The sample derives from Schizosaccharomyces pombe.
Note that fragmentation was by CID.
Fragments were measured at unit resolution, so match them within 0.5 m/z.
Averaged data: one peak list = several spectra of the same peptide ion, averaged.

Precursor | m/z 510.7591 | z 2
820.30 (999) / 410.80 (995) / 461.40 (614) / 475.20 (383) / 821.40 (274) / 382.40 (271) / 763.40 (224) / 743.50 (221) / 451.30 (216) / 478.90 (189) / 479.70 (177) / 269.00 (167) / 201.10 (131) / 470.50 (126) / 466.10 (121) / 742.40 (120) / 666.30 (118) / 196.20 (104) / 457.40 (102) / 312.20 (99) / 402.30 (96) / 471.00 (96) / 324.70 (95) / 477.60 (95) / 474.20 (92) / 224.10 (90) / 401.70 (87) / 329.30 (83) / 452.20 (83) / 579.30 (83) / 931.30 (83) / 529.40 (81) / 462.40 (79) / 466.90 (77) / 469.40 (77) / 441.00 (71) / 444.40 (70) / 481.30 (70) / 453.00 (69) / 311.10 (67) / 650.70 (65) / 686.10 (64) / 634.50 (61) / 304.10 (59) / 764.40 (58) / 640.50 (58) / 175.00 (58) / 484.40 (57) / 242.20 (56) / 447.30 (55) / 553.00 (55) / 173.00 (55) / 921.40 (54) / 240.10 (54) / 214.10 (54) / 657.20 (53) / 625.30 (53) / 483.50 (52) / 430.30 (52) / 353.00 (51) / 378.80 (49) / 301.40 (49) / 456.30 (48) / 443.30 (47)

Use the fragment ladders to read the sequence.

The precursor's neutral mass is 1019.504 Da, given m/z 510.7591 and charge 2+.

Stepping through the y ions from the C-terminus, beginning from water plus a proton (19.018):
y1 175.00: +155.98 = R
y2 304.10: +129.10 = E
y3 451.30: +147.20 = F
y4 579.30: +128.00 = K/Q
y5 666.30: +87.00 = S
y6 763.40: +97.10 = P
y7 820.30: +56.90 = G
y8 921.40: +101.10 = T
Last y ion to whole peptide (MH+): 99.11 = V

Peptide: VTGPSQFER | calculated mass: 1019.504 Da. These steps cannot tell K from Q.

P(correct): 99%
Peak identities: y1 at 175.00, b2 at 201.10, b3-H2O at 240.10, y2 at 304.10, y6++ at 382.40, y7++ at 410.80, y3 at 451.30, y3 iso1 at 452.20, y8++ at 461.40, y4 at 579.30, y5 at 666.30, y6 at 763.40, y6 iso1 at 764.40, y7 at 820.30, y7 iso1 at 821.40, y8 at 921.40